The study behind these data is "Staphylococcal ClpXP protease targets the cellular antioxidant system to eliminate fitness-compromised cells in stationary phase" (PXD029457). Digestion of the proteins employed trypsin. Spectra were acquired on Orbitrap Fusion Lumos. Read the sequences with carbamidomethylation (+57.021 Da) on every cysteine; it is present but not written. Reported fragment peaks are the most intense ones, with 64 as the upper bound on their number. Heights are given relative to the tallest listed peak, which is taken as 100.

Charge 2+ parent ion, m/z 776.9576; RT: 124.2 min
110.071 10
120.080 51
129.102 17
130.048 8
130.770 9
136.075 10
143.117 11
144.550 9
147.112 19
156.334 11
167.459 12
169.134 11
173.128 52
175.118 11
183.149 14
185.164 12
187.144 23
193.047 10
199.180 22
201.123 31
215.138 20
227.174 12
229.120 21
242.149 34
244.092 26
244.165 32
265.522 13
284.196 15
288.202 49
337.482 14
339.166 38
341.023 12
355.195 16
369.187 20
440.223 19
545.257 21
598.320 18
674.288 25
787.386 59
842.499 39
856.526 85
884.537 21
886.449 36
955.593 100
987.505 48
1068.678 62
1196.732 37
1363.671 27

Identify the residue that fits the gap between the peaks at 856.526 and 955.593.
It works out to 99.067, which fits valine (V) (residue mass 99.068).

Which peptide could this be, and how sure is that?
ENLQLVIQLVDLR, 99%

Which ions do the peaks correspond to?
175.118 = y1; 288.202 = y2; 856.526 = y7; 955.593 = y8; 1068.678 = y9; 1196.732 = y10; 244.092 = b2; 598.320 = b5; 339.166 = b3-18
Further peaks fit a co-eluting peptide: IIGIDLGTTNSCVTVLEGDEPK/3 at m/z 777.73, with 147.112 = y1; 227.174 = b2; 244.165 = y2; 284.196 = b3; 545.257 = y5; 787.386 = y7; 886.449 = y8